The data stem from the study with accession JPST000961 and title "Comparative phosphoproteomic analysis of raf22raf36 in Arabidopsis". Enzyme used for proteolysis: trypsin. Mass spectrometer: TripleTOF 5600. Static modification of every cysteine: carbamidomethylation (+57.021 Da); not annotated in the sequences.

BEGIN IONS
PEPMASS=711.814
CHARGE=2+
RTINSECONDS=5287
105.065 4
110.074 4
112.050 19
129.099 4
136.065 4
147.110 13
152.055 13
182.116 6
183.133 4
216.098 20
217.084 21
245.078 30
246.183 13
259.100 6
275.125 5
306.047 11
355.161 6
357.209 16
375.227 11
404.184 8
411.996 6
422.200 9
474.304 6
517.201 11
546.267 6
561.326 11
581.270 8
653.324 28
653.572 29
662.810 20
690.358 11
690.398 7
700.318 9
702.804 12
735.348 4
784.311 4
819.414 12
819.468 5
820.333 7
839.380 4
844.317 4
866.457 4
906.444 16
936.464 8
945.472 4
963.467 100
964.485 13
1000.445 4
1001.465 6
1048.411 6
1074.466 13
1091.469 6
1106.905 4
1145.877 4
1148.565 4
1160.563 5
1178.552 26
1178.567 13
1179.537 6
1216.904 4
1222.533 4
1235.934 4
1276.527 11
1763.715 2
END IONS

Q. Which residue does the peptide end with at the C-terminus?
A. Lysine, i.e. K.

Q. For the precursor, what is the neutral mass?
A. Evaluating 2 × (m/z − 1.00728) gives 1421.613 Da.

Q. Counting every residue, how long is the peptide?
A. Peptide length = 13 residues.

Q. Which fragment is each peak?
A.
y1+ +K 147.110
y2+ +V 246.183
y3+ +E 375.227
y5+ +SV 561.326
y7+ +EE 819.414
y8+ +S 906.444
y9+ +G 963.467
y10++ +Q 546.267
y11+ +S 1178.552
b2+ +DE 245.078
b10+ 1048.411
b12+ +EV 1276.527
y11-NH3++ 581.270
a2+ 217.084
precursor-H2O++ 702.804
internal SQ 216.098

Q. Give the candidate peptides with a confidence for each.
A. {"DESQGSEESVEVK": "99%"}

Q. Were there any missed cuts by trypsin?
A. Zero.